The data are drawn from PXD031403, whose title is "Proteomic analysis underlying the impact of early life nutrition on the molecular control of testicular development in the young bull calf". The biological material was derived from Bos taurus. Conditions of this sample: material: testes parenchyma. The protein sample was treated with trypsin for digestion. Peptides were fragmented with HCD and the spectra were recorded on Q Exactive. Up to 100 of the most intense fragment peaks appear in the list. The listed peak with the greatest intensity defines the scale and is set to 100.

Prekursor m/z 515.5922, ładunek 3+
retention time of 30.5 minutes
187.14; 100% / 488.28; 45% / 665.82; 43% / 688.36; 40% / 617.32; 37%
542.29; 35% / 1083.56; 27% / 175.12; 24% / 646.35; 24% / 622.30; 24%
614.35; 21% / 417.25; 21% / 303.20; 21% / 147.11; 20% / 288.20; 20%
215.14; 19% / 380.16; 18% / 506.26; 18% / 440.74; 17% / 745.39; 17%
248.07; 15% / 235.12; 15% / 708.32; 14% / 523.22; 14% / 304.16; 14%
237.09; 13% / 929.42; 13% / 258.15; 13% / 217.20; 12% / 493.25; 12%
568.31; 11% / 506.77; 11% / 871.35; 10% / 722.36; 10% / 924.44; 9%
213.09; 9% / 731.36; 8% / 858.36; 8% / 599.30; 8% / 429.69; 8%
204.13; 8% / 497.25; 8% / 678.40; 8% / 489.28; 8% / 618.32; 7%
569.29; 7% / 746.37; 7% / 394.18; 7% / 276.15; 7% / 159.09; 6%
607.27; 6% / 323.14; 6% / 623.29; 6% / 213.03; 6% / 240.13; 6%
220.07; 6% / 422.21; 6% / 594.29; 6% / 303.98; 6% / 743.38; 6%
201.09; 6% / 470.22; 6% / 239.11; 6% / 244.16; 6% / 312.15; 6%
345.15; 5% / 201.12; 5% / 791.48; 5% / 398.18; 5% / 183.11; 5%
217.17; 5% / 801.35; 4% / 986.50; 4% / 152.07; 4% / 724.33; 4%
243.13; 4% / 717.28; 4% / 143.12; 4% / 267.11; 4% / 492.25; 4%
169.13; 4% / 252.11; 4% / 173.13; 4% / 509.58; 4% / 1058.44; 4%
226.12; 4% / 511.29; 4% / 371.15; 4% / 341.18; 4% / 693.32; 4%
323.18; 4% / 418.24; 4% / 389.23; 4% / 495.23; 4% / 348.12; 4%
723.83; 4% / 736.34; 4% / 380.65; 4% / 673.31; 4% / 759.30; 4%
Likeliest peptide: TLSC(+57.02)PDKEPQIEK, very high
Mods: carbamidomethylation on C4
Calculated monoisotopic mass: 1543.7552 Da
Mass error: -0.3 ppm
Share of listed intensity explained: 30%
Cleavages seen: 9 of 12
From protein: Protein O-glucosyltransferase 3 (POGLUT3, A0ABI0NR43)
Species: Bos taurus
Neutral mass: 1543.755 Da
Residues whose order the peaks leave open: D6-E8, P9-Q10
Fragment assignments:
* 147.11 = y1
* 276.15 = y2
* 389.23 = y3
* 614.35 = y5
* 986.50 = y8
* 1083.56 = y9
* 542.29 = y9²⁺
* 622.30 = y10²⁺
* 665.82 = y11²⁺
* 722.36 = y12²⁺
* 215.14 = b2
* 258.15 = y2-H2O
* 187.14 = a2
* 509.58 = precursor-H2O³⁺
* 341.18 = int. PDK
* 470.22 = int. PDKE